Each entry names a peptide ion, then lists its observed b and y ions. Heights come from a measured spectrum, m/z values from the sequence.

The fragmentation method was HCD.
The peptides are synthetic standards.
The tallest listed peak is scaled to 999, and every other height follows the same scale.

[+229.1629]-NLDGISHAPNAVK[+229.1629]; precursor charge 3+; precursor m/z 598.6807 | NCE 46
peak_mz = 344.213, int = 340, assignment = b1 | peak_mz = 376.276, int = 689, assignment = y1 | peak_mz = 379.242, int = 10, assignment = y5++ |
peak_mz = 457.297, int = 190, assignment = b2 | peak_mz = 475.344, int = 300, assignment = y2 | peak_mz = 483.764, int = 20, assignment = b7++ |
peak_mz = 546.381, int = 260, assignment = y3 | peak_mz = 572.324, int = 749, assignment = b3 | peak_mz = 629.346, int = 999, assignment = b4 |
peak_mz = 660.424, int = 230, assignment = y4 | peak_mz = 742.430, int = 500, assignment = b5 | peak_mz = 757.477, int = 310, assignment = y5 |
peak_mz = 828.514, int = 40, assignment = y6 | peak_mz = 829.462, int = 509, assignment = b6 | peak_mz = 966.521, int = 10, assignment = b7

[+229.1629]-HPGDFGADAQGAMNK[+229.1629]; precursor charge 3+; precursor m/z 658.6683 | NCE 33
peak_mz = 311.183, int = 30, assignment = y3++ | peak_mz = 318.669, int = 130, assignment = b4++ | peak_mz = 367.229, int = 460, assignment = b1 |
peak_mz = 376.276, int = 210, assignment = y1 | peak_mz = 392.203, int = 70, assignment = b5++ | peak_mz = 420.714, int = 360, assignment = b6++ |
peak_mz = 439.242, int = 10, assignment = y6++ | peak_mz = 456.232, int = 130, assignment = b7++ | peak_mz = 490.319, int = 460, assignment = y2 |
peak_mz = 513.746, int = 999, assignment = b8++ | peak_mz = 521.303, int = 40, assignment = b3 | peak_mz = 549.264, int = 280, assignment = b9++ |
peak_mz = 613.294, int = 170, assignment = b10++ | peak_mz = 621.359, int = 480, assignment = y3 | peak_mz = 636.330, int = 170, assignment = b4 |
peak_mz = 641.804, int = 350, assignment = b11++ | peak_mz = 677.323, int = 30, assignment = b12++ | peak_mz = 692.396, int = 190, assignment = y4 |
peak_mz = 749.418, int = 559, assignment = y5 | peak_mz = 783.399, int = 50, assignment = b5 | peak_mz = 840.420, int = 60, assignment = b6 |
peak_mz = 877.476, int = 110, assignment = y6 | peak_mz = 911.457, int = 80, assignment = b7 | peak_mz = 948.513, int = 20, assignment = y7 |
peak_mz = 1026.484, int = 130, assignment = b8 | peak_mz = 1063.540, int = 30, assignment = y8 | peak_mz = 1097.521, int = 110, assignment = b9

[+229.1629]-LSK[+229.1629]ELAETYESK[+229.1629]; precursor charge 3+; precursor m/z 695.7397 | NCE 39
peak_mz = 343.254, int = 360, assignment = b1 | peak_mz = 376.276, int = 450, assignment = y1 | peak_mz = 394.276, int = 120, assignment = b3++ |
peak_mz = 430.286, int = 150, assignment = b2 | peak_mz = 458.797, int = 989, assignment = b4++ | peak_mz = 463.308, int = 999, assignment = y2 |
peak_mz = 515.339, int = 699, assignment = b5++ | peak_mz = 550.858, int = 579, assignment = b6++ | peak_mz = 592.350, int = 569, assignment = y3 |
peak_mz = 615.379, int = 809, assignment = b7++ | peak_mz = 665.903, int = 460, assignment = b8++ | peak_mz = 747.434, int = 120, assignment = b9++ |
peak_mz = 755.414, int = 450, assignment = y4 | peak_mz = 787.544, int = 40, assignment = b3 | peak_mz = 811.956, int = 230, assignment = b10++ |
peak_mz = 828.466, int = 30, assignment = y10++ | peak_mz = 855.472, int = 90, assignment = b11++ | peak_mz = 856.461, int = 440, assignment = y5 |
peak_mz = 871.982, int = 190, assignment = y11++ | peak_mz = 916.587, int = 120, assignment = b4 | peak_mz = 985.504, int = 220, assignment = y6 |
peak_mz = 1029.671, int = 90, assignment = b5 | peak_mz = 1056.541, int = 190, assignment = y7 | peak_mz = 1100.708, int = 90, assignment = b6 |
peak_mz = 1169.625, int = 80, assignment = y8 | peak_mz = 1229.751, int = 60, assignment = b7 | peak_mz = 1298.668, int = 60, assignment = y9

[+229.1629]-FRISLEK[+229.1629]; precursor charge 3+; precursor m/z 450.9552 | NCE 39
peak_mz = 267.173, int = 350, assignment = b2++ | peak_mz = 323.716, int = 30, assignment = b3++ | peak_mz = 367.232, int = 90, assignment = b4++ |
peak_mz = 376.276, int = 769, assignment = y1 | peak_mz = 377.239, int = 150, assignment = b1 | peak_mz = 423.774, int = 40, assignment = b5++ |
peak_mz = 487.813, int = 60, assignment = y6++ | peak_mz = 488.295, int = 320, assignment = b6++ | peak_mz = 505.318, int = 999, assignment = y2 |
peak_mz = 533.340, int = 60, assignment = b2 | peak_mz = 618.402, int = 320, assignment = y3 | peak_mz = 705.434, int = 390, assignment = y4 |
peak_mz = 733.456, int = 20, assignment = b4 | peak_mz = 818.518, int = 160, assignment = y5 | peak_mz = 846.540, int = 30, assignment = b5 |
peak_mz = 975.582, int = 50, assignment = b6

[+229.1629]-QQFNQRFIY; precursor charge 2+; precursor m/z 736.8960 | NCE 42
peak_mz = 182.081, int = 60, assignment = y1 | peak_mz = 295.165, int = 40, assignment = y2 | peak_mz = 358.229, int = 769, assignment = b1 |
peak_mz = 486.287, int = 999, assignment = b2 | peak_mz = 516.283, int = 300, assignment = b6++ | peak_mz = 589.817, int = 40, assignment = b7++ |
peak_mz = 598.335, int = 100, assignment = y4 | peak_mz = 633.356, int = 480, assignment = b3 | peak_mz = 646.359, int = 20, assignment = b8++ |
peak_mz = 726.393, int = 80, assignment = y5 | peak_mz = 747.399, int = 500, assignment = b4 | peak_mz = 840.436, int = 90, assignment = y6 |
peak_mz = 875.457, int = 310, assignment = b5 | peak_mz = 987.505, int = 120, assignment = y7 | peak_mz = 1115.563, int = 100, assignment = y8